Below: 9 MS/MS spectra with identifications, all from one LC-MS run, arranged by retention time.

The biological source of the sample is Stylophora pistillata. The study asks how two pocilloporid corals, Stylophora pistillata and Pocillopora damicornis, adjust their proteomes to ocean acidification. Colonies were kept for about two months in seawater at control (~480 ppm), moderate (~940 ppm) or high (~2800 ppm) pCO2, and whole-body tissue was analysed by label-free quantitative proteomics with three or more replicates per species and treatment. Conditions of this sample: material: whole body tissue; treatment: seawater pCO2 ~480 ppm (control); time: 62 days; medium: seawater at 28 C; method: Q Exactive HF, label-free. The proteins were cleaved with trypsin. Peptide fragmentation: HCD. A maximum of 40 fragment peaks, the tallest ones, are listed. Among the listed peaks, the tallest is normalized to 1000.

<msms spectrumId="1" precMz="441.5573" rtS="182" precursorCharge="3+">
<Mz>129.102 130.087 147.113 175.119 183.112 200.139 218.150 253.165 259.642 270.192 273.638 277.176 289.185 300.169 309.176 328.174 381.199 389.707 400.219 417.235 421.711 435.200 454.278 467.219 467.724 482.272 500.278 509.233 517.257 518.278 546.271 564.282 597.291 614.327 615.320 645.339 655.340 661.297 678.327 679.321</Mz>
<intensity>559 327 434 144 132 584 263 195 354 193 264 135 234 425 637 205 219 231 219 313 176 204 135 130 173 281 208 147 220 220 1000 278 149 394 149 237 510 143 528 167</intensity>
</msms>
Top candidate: LRM[+15.9949]EVNM[+15.9949]QAAK, probability 0.99
Order not fixed by the main ion series: L1-R2, M7-Q8
Fragment assignments: y1-H2O = 129.102, y1-NH3 = 130.087, y1 = 147.113, y2-H2O = 200.139, y2 = 218.150, b2-NH3 = 253.165, b2 = 270.192, b4++ = 273.638, y3 = 289.185, y4-NH3 = 400.219, b3 = 417.235, b4-CH4SO = 482.272, b8-NH3++ = 509.233, a4 = 518.278, b4 = 546.271, y5 = 564.282, y6-CH4SO = 614.327, b5 = 645.339, y6-NH3 = 661.297, y6 = 678.327

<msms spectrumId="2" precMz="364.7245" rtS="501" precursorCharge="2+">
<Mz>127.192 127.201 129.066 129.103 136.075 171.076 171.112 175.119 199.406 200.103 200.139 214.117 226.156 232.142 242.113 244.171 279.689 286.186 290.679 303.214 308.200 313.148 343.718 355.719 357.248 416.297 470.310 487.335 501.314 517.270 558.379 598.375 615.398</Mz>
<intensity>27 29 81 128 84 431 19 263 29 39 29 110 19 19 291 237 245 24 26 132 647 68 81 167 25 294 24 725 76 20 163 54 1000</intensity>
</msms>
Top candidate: [+42.0106]-AGAALKR, probability 0.99
Order not fixed by the main ion series: none
Fragment assignments: GA internal = 129.066, b2 = 171.076, y1 = 175.119, GAA internal = 200.103, a3 = 214.117, b3 = 242.113, y4++ = 244.171, y5++ = 279.689, y2-NH3 = 286.186, y2 = 303.214, y6++ = 308.200, b4 = 313.148, prec-H2O++ = 355.719, y3 = 416.297, y4-NH3 = 470.310, y4 = 487.335, y6 = 615.398

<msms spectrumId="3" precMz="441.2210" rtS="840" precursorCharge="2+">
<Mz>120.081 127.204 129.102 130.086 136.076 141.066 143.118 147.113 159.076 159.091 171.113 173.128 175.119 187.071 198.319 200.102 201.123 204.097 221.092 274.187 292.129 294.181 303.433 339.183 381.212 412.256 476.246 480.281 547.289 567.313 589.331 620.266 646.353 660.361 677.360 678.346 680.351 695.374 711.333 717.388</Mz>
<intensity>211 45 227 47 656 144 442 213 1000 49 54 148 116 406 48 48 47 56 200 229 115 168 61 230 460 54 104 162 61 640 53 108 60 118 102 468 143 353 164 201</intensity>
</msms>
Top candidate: DAQSVSFK, probability 0.99
Order not fixed by the main ion series: D1-A2
Fragment assignments: F immonium = 120.081, y1-H2O = 129.102, y1-NH3 = 130.086, y1 = 147.113, a2 = 159.076, b2 = 187.071, AQ internal = 200.102, y2 = 294.181, y6-H2O++ = 339.183, y3 = 381.212, y4 = 480.281, y5 = 567.313, y6-H2O = 677.360, y6-NH3 = 678.346, y6 = 695.374

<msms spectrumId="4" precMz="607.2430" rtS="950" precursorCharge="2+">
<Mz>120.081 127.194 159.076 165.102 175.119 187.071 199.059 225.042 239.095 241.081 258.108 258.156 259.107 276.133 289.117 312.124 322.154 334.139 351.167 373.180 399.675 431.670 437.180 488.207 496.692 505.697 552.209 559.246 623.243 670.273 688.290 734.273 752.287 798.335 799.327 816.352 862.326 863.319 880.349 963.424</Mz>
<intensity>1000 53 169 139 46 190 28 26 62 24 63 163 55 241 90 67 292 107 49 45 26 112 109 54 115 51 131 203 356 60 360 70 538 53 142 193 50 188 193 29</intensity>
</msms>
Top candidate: DAFQEADDM[+15.9949]R, probability 0.99
Order not fixed by the main ion series: D1-A2
Fragment assignments: F immonium = 120.081, a2 = 159.076, y1 = 175.119, b2 = 187.071, QE internal = 258.108, y2-CH4SO = 258.156, FQ internal = 276.133, y5++ = 312.124, y2 = 322.154, b3 = 334.139, y3-CH4SO = 373.180, y7-H2O++ = 431.670, y3 = 437.180, y4-CH4SO = 488.207, y8-NH3++ = 505.697, y4 = 552.209, y5-CH4SO = 559.246, y5 = 623.243, y6-CH4SO = 688.290, y6-H2O = 734.273, y6 = 752.287, y7-CH4SO = 816.352, y7-H2O = 862.326, y7-NH3 = 863.319, y7 = 880.349

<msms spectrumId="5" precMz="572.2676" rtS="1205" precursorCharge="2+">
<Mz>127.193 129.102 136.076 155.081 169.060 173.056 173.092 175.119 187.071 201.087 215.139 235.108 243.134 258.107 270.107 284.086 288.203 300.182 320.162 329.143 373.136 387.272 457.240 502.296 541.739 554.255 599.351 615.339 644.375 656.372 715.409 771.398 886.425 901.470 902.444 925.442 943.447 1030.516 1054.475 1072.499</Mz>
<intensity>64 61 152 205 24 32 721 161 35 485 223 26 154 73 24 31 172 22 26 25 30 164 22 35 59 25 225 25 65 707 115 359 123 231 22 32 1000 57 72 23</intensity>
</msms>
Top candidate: AEGDDGPDVLR, probability 0.99
Order not fixed by the main ion series: none
Fragment assignments: GP internal = 155.081, EG-H2O internal = 169.060, GD internal = 173.056, a2 = 173.092, y1 = 175.119, EG internal = 187.071, b2 = 201.087, b3 = 258.107, DGP internal = 270.107, y2 = 288.203, y5++ = 300.182, b4 = 373.136, y3 = 387.272, y4 = 502.296, y5 = 599.351, y6 = 656.372, y7 = 771.398, y8 = 886.425, y9-H2O = 925.442, y9 = 943.447, y10-H2O = 1054.475, y10 = 1072.499

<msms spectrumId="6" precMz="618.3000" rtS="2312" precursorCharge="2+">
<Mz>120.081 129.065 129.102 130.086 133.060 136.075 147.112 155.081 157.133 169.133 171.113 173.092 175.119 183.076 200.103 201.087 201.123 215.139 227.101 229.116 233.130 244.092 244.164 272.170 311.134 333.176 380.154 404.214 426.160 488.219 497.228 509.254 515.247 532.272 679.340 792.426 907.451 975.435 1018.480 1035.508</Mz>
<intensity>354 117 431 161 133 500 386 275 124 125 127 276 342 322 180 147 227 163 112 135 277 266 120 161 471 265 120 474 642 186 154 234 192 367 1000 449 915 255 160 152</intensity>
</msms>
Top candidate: EAQDLFQAGEK, probability 0.99
Order not fixed by the main ion series: E1-A2, G9-E10
Fragment assignments: F immonium = 120.081, AG internal = 129.065, y1-H2O = 129.102, y1-NH3 = 130.086, y1 = 147.112, a2 = 173.092, b2-H2O = 183.076, AQ internal = 200.103, b2 = 201.087, DL-CO internal = 201.123, DL internal = 229.116, QD internal = 244.092, b3-H2O = 311.134, y3 = 333.176, y4 = 404.214, b4-H2O = 426.160, y9-H2O++ = 509.254, y5-NH3 = 515.247, y5 = 532.272, y6 = 679.340, y7 = 792.426, y8 = 907.451, y9-NH3 = 1018.480, y9 = 1035.508

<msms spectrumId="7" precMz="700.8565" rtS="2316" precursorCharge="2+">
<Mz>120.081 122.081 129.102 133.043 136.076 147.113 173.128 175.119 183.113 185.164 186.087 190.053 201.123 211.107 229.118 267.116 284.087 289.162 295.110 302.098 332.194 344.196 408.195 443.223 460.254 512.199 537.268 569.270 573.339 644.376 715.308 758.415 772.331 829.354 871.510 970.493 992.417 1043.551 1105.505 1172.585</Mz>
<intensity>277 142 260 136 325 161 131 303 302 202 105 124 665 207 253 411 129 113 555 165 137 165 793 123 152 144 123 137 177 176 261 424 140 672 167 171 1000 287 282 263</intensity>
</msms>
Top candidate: EVEGDINALQNAK, probability 0.99
Order not fixed by the main ion series: E1-V2, G4-D5, N11-A12
Fragment assignments: y1-H2O = 129.102, y1 = 147.113, a2 = 201.123, b2-H2O = 211.107, b2 = 229.118, EGD-H2O internal = 284.087, EGD internal = 302.098, y3 = 332.194, y4-NH3 = 443.223, y4 = 460.254, b5-H2O = 512.199, y5 = 573.339, y6 = 644.376, y7 = 758.415, y8 = 871.510, y10 = 1043.551, y11 = 1172.585

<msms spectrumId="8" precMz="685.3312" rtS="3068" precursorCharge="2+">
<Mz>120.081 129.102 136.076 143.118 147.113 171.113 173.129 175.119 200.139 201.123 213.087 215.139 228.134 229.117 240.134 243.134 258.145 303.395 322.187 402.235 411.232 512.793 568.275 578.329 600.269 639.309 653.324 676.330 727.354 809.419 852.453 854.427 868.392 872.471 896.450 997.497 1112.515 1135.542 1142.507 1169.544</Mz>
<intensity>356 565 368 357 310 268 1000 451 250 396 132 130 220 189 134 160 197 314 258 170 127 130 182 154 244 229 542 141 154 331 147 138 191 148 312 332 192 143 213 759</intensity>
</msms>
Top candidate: GLSEEQM[+15.9949]KEFR, probability 0.90
Order not fixed by the main ion series: G1-L2, Q6-E9
Fragment assignments: F immonium = 120.081, a2 = 143.118, b2 = 171.113, y1 = 175.119, b3-H2O = 240.134, b3 = 258.145, y2 = 322.187, y9-CH4SO++ = 568.275, y9++ = 600.269, prec-CH4SO++ = 653.324, y6 = 854.427, y8 = 1112.515, y9-CH4SO = 1135.542

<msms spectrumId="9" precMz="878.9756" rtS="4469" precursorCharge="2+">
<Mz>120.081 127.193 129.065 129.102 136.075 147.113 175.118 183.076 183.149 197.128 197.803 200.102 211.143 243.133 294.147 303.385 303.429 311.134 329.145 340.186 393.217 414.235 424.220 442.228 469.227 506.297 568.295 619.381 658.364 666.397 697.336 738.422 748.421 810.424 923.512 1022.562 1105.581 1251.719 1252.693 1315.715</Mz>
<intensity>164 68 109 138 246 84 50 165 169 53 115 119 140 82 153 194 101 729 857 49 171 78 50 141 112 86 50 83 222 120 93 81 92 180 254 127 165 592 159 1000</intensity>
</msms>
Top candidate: EAQLPLEEVELLVM[+15.9949]K, probability 0.99
Order not fixed by the main ion series: E1-Q3, P5-L6, E7-V9
Fragment assignments: y1-H2O = 129.102, y1 = 147.113, b2-H2O = 183.076, LP-CO internal = 183.149, AQ internal = 200.102, LP internal = 211.143, LE internal = 243.133, y2 = 294.147, b3-H2O = 311.134, b3 = 329.145, PLE internal = 340.186, y3 = 393.217, a4 = 414.235, b4-H2O = 424.220, b4 = 442.228, PLEE internal = 469.227, y4 = 506.297, PLEEV internal = 568.295, y5 = 619.381, y11++ = 658.364, PLEEVE internal = 697.336, y6 = 748.421, y9 = 1105.581, y11-CH4SO = 1251.719, y11 = 1315.715